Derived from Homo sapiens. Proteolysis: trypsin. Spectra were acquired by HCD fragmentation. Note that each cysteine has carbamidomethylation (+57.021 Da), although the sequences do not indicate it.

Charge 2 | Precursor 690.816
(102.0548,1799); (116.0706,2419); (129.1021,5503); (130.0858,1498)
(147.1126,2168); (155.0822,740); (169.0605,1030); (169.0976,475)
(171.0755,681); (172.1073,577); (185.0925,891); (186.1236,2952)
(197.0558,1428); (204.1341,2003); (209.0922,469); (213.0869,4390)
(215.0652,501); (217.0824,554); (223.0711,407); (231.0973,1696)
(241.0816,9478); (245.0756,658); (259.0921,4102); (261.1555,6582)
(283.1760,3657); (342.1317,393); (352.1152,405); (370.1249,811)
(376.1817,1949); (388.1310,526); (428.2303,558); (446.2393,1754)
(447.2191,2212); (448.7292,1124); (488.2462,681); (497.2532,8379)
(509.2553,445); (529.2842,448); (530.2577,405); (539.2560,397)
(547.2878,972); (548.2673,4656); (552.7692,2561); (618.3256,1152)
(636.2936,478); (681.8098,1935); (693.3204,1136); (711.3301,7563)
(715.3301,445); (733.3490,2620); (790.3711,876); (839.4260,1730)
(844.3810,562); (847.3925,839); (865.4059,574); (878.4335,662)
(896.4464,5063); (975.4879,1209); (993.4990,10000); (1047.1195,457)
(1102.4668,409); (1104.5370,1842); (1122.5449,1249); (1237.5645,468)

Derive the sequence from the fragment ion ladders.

The precursor has m/z 690.816 and charge 2+, which gives a neutral mass of 1379.617 Da.

y series, reading in from the C-terminus, initial value water plus a proton (19.018):
y1 147.1126: +128.0948 = K
y2 204.1341: +57.0215 = G
y3 261.1555: +57.0214 = G
y4 376.1817: +115.0262 = D
y5 447.2191: +71.0374 = A
y6 548.2673: +101.0482 = T
y7 711.3301: +163.0628 = Y
y8 839.4260: +128.0959 = K
y9 896.4464: +57.0204 = G
y10 993.4990: +97.0526 = P
y11 1122.5449: +129.0459 = E
y12 1237.5645: +115.0196 = D
Last y ion to whole peptide (MH+): 143.06 = T with the terminal +42.01

b fragments, read from the N-terminus, starting with one proton (1.007):
b2 259.0921: +258.0848 = possibly E + E
b3 388.1310: +129.0389 = E

This spectrum was matched to [Acetyl]-TDEPGKYTADGGK, which has a computed mass of 1379.620 Da.

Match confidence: 99%
Peak assignments: 102.0548 -> imm(E), 116.0706 -> a1, 129.1021 -> y1-18, 130.0858 -> y1-17, 147.1126 -> y1, 155.0822 -> internal-PG, 186.1236 -> y2-18, 204.1341 -> y2, 217.0824 -> internal-DE-28, 231.0973 -> a2, 241.0816 -> b2-18, 245.0756 -> internal-DE, 259.0921 -> b2, 261.1555 -> y3, 283.1760 -> internal-PGK, 342.1317 -> internal-DEP, 370.1249 -> b3-18, 376.1817 -> y4, 388.1310 -> b3, 446.2393 -> internal-PGKY, 447.2191 -> y5, 448.7292 -> y9^2+, 488.2462 -> y10-18^2+, 497.2532 -> y10^2+, 530.2577 -> y6-18, 547.2878 -> internal-PGKYT, 548.2673 -> y6, 552.7692 -> y11-18^2+, 618.3256 -> internal-PGKYTA, 681.8098 -> prec-18^2+, 693.3204 -> y7-18, 711.3301 -> y7, 839.4260 -> y8, 878.4335 -> y9-18, 896.4464 -> y9, 975.4879 -> y10-18, 993.4990 -> y10, 1102.4668 -> b10-18, 1104.5370 -> y11-18, 1122.5449 -> y11, 1237.5645 -> y12